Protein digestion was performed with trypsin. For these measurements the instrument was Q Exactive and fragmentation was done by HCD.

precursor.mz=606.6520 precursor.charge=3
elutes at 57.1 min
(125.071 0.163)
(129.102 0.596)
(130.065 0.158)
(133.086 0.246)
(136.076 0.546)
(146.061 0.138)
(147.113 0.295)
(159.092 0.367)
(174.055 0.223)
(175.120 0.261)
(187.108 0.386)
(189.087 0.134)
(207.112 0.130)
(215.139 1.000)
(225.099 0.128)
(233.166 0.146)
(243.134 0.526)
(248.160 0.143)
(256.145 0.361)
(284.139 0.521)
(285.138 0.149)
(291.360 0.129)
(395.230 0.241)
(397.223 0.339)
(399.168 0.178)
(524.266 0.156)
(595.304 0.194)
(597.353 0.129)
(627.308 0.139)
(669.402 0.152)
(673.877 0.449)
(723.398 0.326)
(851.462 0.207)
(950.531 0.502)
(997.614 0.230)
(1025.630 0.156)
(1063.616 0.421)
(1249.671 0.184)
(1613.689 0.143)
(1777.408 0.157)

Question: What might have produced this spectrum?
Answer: LENDPWLVQKAEFTK, near certain, 99%

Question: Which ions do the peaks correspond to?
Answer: y1-H2O (129.102) | y1 (147.113) | imm(W) (159.092) | a2 (215.139) | b2 (243.134) | y2 (248.160) | PW-CO internal (256.145) | PW internal (284.139) | y3 (395.230) | PWL internal (397.223) | DPW internal (399.168) | y5 (595.304) | y11^2 (673.877) | y6 (723.398) | y7 (851.462) | y8 (950.531) | y9 (1063.616)

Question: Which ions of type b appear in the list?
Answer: b2.

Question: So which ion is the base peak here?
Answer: m/z 215.139 is identified as a2, representing the first 2 residues (LE), charge 1+, minus CO.

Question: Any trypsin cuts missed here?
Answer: The sequence shows 1: after K10.